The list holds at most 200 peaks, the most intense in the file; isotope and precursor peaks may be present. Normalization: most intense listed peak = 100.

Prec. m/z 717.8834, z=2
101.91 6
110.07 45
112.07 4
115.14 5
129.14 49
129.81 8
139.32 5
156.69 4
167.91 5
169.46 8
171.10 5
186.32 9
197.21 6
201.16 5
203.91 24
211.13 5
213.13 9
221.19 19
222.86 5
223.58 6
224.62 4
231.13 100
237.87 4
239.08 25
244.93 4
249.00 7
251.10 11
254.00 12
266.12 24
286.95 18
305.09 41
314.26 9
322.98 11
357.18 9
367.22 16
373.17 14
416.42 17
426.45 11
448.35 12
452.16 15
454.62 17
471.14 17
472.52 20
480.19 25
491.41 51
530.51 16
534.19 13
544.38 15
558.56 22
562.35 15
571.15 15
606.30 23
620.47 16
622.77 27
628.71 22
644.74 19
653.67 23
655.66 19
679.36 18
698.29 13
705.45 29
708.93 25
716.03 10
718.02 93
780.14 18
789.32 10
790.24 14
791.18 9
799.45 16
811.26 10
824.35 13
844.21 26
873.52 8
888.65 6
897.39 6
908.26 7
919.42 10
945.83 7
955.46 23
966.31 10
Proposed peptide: KHTLSYVDVSTGK
How sure: confident, 99%
PTMs: none
Calculated mass: 1433.7514 Da
Precursor error: +0.6 ppm
Cleavages seen: 8 of 12
Observed mass: 1433.752 Da
Order not shown by the fragments: K1-H2, S5-Y6, V9-S10, G12-K13
Fragment ions: y5 at 491.41, y1-H2O at 129.14, imm. H at 110.07, y3 at 305.09, y7 at 705.45, precursor-H2O++ at 708.93, b4 at 480.19, y2 at 203.91, b2 at 266.12, y6 at 606.30, y9 at 955.46, b3 at 367.22, b2-NH3 at 249.00

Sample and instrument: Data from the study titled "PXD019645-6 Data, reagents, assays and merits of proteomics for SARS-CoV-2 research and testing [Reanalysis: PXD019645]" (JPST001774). Cell line lysates digested to peptides, analysed on an Orbitrap Fusion Lumos; includes stable isotope labelled and PRM assays; these runs are reprocessed search results. Digestion protease: trypsin. Run on Orbitrap Fusion Lumos. Fragment tolerance: 0.5 m/z.